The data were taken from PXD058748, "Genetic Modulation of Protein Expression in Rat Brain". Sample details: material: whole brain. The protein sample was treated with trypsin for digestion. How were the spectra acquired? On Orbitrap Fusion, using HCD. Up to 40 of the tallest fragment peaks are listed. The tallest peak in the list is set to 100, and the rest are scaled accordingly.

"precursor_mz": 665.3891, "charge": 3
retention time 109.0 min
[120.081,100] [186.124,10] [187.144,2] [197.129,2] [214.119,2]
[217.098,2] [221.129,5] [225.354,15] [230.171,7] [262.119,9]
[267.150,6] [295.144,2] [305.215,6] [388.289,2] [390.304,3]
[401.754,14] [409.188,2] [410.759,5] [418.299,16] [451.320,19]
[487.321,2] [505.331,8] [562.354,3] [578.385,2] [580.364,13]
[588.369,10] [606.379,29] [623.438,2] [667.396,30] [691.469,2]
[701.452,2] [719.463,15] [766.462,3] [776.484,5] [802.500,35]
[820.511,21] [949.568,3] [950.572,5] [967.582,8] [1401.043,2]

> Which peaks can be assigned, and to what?
  451.320 y1 +K(+304.21)
  580.364 y2 +E
  667.396 y3 +S
  766.462 y4 +V
  418.299 b1 +(+304.21)-I
  505.331 b2 +S
  606.379 b3 +T
  719.463 b4 +L
  820.511 b5 +T
  967.582 b6 +F
  562.354 y2-H2O
  487.321 b2-H2O
  588.369 b3-H2O
  701.452 b4-H2O
  802.500 b5-H2O
  949.568 b6-H2O
  390.304 a1
  578.385 a3
  691.469 a4
  186.124 int. NV-CO
  214.119 int. NV
  262.119 int. FN
  267.150 int. FF-CO
  295.144 int. FF
  409.188 int. FFN
  120.081 Imm-F
  305.215 intact tag

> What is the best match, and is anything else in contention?
(+304.21)-ISTLTFFNVSEK(+304.21)
Confidence: 99%

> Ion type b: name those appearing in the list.
b1, b2, b3, b4, b5 and b6.

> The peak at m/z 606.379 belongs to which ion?
m/z 606.379 represents b3, namely the first 3 residues (IST), charge 1+.

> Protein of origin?
Opioid-binding protein/cell adhesion molecule (Opcml, P32736), residues 278 to 289.

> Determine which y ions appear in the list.
y1, y2, y3 and y4.